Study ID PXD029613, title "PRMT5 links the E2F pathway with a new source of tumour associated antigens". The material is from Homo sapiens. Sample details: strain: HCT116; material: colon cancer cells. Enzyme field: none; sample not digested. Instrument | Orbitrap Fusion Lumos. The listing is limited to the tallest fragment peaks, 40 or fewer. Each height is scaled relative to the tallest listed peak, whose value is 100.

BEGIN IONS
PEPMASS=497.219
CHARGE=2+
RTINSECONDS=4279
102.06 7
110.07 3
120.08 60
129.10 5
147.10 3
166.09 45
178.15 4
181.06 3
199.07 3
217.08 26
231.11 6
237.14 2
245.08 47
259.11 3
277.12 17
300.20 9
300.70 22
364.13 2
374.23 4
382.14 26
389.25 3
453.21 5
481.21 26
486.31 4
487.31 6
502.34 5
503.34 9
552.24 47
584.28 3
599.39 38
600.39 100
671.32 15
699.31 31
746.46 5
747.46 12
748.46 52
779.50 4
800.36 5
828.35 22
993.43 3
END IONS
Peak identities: immonium E 102.06, immonium H 110.07, immonium F 120.08, y1 166.09, a2 217.08, internal-HV 237.14, b2 245.08, y2-H2O 277.12, b3-H2O 364.13, b3 382.14, a4 453.21, b4 481.21, b5 552.24, a6 671.32, b6 699.31, a7 800.36, b7 828.35
Best candidate: DEHVAFEF - confident
Mods: none
Calculated monoisotopic mass: 992.4240 Da
Cleavages seen: 6 of 7
Taxon: Homo sapiens
Probably mixed in: DEFPLTRL (2+), giving y3 389.25, y4 502.34, y5 599.39, y6 746.46